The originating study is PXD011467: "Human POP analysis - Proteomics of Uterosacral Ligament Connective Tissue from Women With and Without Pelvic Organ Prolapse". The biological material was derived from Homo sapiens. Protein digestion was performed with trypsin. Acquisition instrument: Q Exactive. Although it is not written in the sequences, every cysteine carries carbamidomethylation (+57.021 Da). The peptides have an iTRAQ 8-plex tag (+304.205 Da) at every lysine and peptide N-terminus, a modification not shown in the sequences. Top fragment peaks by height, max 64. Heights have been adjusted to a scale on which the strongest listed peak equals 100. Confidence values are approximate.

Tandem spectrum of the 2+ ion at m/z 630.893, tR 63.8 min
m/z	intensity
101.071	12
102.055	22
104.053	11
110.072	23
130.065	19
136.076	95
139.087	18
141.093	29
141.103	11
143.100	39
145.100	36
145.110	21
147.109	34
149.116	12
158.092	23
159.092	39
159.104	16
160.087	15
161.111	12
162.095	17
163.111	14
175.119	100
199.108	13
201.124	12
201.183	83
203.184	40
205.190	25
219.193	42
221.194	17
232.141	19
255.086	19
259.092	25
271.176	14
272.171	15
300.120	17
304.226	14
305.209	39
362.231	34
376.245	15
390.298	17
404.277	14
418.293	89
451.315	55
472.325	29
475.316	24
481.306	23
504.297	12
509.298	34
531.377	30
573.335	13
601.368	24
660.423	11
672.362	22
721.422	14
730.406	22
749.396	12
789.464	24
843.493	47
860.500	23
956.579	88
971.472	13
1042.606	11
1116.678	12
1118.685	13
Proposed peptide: LLEEALLR, 98%
Modified residues: only the fixed ones
Chemical formula: C50[13C]7H101N14[15N]O16
Share of listed intensity explained: 27%
Cleavages seen: 6 of 7
Neutral mass: 1259.771 Da
Stretches of unproven order: none
Annotation: {"y1": 175.119, "y4": 472.325, "y5": 601.368, "y6": 730.406, "y7": 843.493, "b1": 418.293, "b2": 531.377, "b3": 660.423, "b4": 789.464, "b5": 860.500, "y1-NH3": 158.092, "y2-NH3": 271.176, "a1": 390.298, "imm(E)": 102.055}